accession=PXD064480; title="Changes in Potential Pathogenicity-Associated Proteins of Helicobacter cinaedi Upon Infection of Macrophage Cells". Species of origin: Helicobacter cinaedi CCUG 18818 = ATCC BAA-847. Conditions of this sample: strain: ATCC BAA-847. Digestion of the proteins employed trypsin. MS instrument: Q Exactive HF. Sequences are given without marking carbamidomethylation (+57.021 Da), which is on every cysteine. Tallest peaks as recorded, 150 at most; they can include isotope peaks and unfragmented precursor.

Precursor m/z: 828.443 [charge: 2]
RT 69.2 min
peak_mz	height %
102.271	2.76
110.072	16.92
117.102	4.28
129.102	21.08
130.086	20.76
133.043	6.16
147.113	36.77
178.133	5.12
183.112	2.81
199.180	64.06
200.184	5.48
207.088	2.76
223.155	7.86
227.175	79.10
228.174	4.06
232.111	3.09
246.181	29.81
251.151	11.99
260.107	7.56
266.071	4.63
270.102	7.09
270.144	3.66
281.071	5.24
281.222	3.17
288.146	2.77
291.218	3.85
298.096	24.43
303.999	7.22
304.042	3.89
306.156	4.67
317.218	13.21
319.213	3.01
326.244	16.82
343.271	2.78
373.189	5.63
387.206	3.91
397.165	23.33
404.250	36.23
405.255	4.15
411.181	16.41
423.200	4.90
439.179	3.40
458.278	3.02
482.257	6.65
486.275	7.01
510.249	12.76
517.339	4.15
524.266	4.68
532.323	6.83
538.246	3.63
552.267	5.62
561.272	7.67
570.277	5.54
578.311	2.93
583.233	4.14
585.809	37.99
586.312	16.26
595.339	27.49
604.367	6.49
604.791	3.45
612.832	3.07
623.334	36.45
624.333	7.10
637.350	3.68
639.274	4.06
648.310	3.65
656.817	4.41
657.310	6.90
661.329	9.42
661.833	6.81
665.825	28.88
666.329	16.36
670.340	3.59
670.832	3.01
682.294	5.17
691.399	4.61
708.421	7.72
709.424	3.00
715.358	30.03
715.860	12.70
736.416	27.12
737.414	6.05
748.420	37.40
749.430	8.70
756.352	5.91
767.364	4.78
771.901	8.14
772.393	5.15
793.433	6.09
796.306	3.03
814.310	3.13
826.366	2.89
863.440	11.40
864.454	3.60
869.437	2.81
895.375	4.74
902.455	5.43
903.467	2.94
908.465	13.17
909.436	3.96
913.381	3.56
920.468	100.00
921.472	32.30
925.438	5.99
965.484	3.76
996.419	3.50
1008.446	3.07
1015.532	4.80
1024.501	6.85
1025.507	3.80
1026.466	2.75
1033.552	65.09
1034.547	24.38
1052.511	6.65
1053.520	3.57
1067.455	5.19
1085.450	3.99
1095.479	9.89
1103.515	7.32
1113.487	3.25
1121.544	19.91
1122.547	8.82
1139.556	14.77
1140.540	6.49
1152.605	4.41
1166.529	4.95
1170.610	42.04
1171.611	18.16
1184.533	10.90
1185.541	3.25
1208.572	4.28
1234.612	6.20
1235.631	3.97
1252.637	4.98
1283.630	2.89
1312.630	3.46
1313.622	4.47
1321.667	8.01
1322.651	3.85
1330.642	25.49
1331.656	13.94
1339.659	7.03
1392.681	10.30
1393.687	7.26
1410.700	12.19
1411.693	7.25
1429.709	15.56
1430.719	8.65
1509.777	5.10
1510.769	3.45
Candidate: IIVCHLGN[Deamidated]GSSISAVK
Conf.: 0.99
Modifications: deamidation on N8 | Explained intensity: 82% | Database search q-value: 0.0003 | From protein: Acetate kinase (ackA, A0AAI8MPH9) | Neutral mass: 1654.871 Da
Fragment ions: immonium H (110.07); y1-18 (129.10); y1-17 (130.09); immonium C(cam) (133.04); y1 (147.11); a2 (199.18); a2 isotope (200.18); internal HL-28 (223.16); b2 (227.18); internal VC-28 (232.11); y2 (246.18); internal HL (251.15); internal VC (260.11); internal CH-28 (270.10); internal CH (298.10); y3 (317.22); b3 (326.24); internal IVC (373.19); internal VCH (397.17); y4 (404.25); y4 isotope (405.26); internal CHL (411.18); internal HLGN[Deamidated] (423.20); a4 (458.28); b4 (486.28); internal IVCH (510.25); y5 (517.34); b11-18^2 (561.27); b11^2 (570.28); y12^2 (585.81); y12^2 isotope (586.31); a5 (595.34); y6 (604.37); b5 (623.33); b5 isotope (624.33); y13-18^2 (656.82); y13-17^2 (657.31); b13-18^2 (661.33); b13-18^2 isotope (661.83); y13^2 (665.83); y13^2 isotope (666.33); b13^2 (670.34); y7 (691.40); a6 (708.42); a6 isotope (709.42); y14^2 (715.36); y14^2 isotope (715.86); b6 (736.42); b6 isotope (737.41); y8 (748.42); y8 isotope (749.43); y15^2 (771.90); b7 (793.43); y9 (863.44); y10-18 (902.46); b8 (908.47); y10 (920.47); y10 isotope (921.47); b9 (965.48); y11-18 (1015.53); y11 (1033.55); y11 isotope (1034.55); b10 (1052.51); b10 isotope (1053.52); b11-18 (1121.54); b11-18 isotope (1122.55); b11 (1139.56); y12-18 (1152.61); y12 (1170.61); y12 isotope (1171.61); b12 (1252.64); y13-18 (1312.63); y13-17 (1313.62); b13-18 (1321.67); b13-17 (1322.65); y13 (1330.64); y13 isotope (1331.66); b13 (1339.66); b14 (1410.70); b14 isotope (1411.69); y14 (1429.71); y14 isotope (1430.72); b15 (1509.78); b15 isotope (1510.77)